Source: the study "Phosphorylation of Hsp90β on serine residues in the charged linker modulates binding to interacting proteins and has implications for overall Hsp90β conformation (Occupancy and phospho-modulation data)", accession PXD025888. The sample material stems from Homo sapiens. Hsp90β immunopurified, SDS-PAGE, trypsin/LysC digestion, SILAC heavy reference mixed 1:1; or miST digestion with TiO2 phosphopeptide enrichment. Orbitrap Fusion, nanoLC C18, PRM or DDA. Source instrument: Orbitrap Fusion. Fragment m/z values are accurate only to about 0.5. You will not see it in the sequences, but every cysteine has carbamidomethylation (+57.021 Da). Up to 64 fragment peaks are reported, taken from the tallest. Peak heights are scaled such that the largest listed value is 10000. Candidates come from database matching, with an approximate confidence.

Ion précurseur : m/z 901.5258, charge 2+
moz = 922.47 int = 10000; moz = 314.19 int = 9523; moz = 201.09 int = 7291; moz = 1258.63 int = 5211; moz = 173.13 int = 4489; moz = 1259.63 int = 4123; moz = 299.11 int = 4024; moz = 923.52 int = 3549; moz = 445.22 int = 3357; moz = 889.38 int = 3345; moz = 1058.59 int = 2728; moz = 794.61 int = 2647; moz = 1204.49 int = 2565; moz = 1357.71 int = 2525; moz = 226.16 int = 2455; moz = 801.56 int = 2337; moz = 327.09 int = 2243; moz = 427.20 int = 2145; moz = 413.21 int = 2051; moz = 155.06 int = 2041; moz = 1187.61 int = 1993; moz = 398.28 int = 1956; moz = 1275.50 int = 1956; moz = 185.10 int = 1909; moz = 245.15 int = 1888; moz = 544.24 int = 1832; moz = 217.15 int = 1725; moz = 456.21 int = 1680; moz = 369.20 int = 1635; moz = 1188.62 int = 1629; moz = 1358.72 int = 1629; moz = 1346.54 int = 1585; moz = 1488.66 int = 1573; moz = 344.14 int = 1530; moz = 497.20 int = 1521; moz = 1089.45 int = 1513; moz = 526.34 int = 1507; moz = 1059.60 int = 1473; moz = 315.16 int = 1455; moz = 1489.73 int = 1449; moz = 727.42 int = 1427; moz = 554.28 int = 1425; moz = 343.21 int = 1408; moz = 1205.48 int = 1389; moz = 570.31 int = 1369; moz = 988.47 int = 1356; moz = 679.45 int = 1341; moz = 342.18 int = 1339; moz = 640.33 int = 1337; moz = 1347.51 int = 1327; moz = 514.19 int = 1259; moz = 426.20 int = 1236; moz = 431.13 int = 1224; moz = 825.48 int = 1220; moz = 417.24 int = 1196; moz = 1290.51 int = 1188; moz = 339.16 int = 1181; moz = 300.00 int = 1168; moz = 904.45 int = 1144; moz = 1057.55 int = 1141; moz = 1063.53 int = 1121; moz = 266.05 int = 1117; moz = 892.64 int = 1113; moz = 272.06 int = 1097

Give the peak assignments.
{"y1 +K(+8.01)": 155.06, "y2 +A": 226.16, "y3 +I": 339.16, "y4 +S": 426.20, "y5 +Q": 554.28, "y8 +SLA": 825.48, "y8(2+)": 413.21, "y9 +P": 922.47, "y10 +K(+8.01)": 1058.59, "y11 +E": 1187.61, "y12 +A": 1258.63, "y13 +V": 1357.71, "y13(2+)": 679.45, "y14 +M": 1488.66, "y15(2+) +L": 801.56, "b2 +TV": 201.09, "b3 +L": 314.19, "b4 +M": 445.22, "b5 +V": 544.24, "y9-18": 904.45, "b4-18": 427.20, "b5-18": 526.34, "a2": 173.13, "a4": 417.24, "parent-18(2+)": 892.64, "y9 iso1": 923.52, "y10 iso1": 1059.60, "y11 iso1": 1188.62, "y12 iso1": 1259.63, "y14 iso1": 1489.73}

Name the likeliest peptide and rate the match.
{"TVLMVAEK(+8.01)PSLAQSIAK(+8.01)": "very high"}

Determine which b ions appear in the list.
b2, b3, b4 and b5.

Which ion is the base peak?
Ion: y9. m/z: 922.47. Corresponds to the last 9 residues (PSLAQSIAK), charge 1+.